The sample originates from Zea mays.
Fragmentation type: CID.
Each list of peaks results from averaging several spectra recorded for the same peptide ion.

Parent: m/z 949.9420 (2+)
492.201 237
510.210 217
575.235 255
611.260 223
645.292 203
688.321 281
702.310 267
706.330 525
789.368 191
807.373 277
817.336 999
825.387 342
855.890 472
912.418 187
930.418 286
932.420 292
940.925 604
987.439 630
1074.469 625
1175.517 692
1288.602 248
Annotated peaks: {"645.292": "y5", "702.310": "y6 +G", "817.336": "y7 +N[Deamidated]", "930.418": "y8 +L", "987.439": "y9 +G", "1074.469": "y10 +S", "1175.517": "y11 +T", "1288.602": "y12 +L", "855.890": "y16 2+", "510.210": "b5", "611.260": "b6 +T", "825.387": "b8 +LT", "912.418": "b9 +S", "492.201": "b5-H2O", "706.330": "b7-H2O", "807.373": "b8-H2O", "940.925": "precursor-H2O 2+"}
Top candidate: TSYGTTLTSGLN[Deamidated]GSYGYR
Estimated confidence: 0.99
Calculated mass: 1897.8694 Da | Bond coverage: 10 of 17 | Order not shown by the fragments: T1-S2, Y3-T5, S14-R18